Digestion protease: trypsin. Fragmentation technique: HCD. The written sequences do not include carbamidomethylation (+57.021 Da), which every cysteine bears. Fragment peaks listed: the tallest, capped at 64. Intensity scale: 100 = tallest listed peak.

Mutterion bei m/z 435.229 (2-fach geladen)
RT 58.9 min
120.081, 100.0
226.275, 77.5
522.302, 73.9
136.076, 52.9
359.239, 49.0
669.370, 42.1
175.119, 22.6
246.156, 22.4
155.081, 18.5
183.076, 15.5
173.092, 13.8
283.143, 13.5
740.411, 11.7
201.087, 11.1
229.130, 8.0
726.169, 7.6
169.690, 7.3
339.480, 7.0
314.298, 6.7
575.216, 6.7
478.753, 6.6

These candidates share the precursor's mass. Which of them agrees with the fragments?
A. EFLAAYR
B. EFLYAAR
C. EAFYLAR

The answer is EAFYLAR, option C.

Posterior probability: 99%
Annotated peaks: y1 (175.119) | y2 (246.156) | y3 (359.239) | y4 (522.302) | y5 (669.370) | y6 (740.411) | b2 (201.087) | y2-17 (229.130) | b2-18 (183.076) | a2 (173.092) | F immonium (120.081) | Y immonium (136.076)